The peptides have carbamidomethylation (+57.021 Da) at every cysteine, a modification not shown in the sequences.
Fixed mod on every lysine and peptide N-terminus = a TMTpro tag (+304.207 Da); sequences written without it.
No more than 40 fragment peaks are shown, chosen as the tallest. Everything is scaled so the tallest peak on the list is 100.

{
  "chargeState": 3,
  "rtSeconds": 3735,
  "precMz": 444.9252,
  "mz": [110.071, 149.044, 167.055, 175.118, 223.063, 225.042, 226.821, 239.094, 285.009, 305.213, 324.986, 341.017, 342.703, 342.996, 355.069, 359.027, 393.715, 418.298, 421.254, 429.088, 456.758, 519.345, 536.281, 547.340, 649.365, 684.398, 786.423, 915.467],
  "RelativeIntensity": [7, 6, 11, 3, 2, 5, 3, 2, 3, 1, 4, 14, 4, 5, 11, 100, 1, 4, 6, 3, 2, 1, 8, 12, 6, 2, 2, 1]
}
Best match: LQ[Deamidated]HIDFVR
Estimated probability: 0.99
PTMs: deamidation on Q2
Theoretical neutral mass: 1331.7522 Da
Precursor mass error: +1.2 ppm
Intensity explained: 26%
Backbone bonds with an ion: 6 of 7
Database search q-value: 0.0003
Observed mass: 1331.754 Da
Residues whose order the peaks leave open: F6-V7
Marked peaks: 110.071 [imm H], 175.118 [y1], 305.213 [whole tag], 342.703 [b3^2+], 393.715 [y6^2+], 418.298 [b1], 421.254 [y3], 456.758 [b5^2+], 519.345 [a2], 536.281 [y4], 547.340 [b2], 649.365 [y5], 684.398 [b3], 786.423 [y6], 915.467 [y7]

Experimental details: Proteolysis was carried out with trypsin. Instrument of acquisition: Orbitrap Fusion Lumos.